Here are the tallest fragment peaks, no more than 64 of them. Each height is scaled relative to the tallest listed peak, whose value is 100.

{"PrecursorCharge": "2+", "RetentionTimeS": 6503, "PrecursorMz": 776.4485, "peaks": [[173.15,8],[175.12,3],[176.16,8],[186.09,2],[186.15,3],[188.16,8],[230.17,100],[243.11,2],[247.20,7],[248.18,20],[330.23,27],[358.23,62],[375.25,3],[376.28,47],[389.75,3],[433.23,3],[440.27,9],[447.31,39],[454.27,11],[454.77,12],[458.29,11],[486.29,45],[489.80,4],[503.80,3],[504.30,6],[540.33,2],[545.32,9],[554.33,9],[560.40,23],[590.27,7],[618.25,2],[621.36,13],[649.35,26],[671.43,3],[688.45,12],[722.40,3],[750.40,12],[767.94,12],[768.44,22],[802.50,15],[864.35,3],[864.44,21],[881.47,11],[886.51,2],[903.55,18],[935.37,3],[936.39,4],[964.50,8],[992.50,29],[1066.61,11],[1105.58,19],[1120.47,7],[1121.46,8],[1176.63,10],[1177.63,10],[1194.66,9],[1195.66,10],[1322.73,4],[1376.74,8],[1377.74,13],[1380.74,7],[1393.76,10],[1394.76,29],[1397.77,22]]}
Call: (+229.16)-QQYTNQLAK(+229.16)
P(correct): 99%
Modified residues: a TMT 6/10/11-plex tag on the N-terminus and a TMT 6/10/11-plex tag on K9
Theoretical neutral mass: 1550.8822 Da
Intensity explained: 67%
Bond coverage: 8 of 8
Species: Homo sapiens
Stretches of unproven order: none
Interpreted peaks: {"230.17": "tag ion", "358.23": "b1", "376.28": "y1", "486.29": "b2", "447.31": "y2", "992.50": "b6", "330.23": "a1", "649.35": "b3", "560.40": "y3", "864.44": "b5", "1105.58": "b7", "903.55": "y6", "802.50": "y5", "621.36": "a3", "767.94": "prec-NH3 2+", "750.40": "b4", "688.45": "y4", "1066.61": "y7", "458.29": "a2", "1177.63": "y8-NH3", "1195.66": "y8 isotope", "1176.63": "b8", "1194.66": "y8", "964.50": "a6", "671.43": "y4-NH3", "722.40": "a4", "243.11": "internal NQ", "886.51": "y6-NH3"}

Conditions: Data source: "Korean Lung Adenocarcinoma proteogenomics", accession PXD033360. organism=Homo sapiens. Cleavage enzyme: trypsin. Measured on Q Exactive (HCD).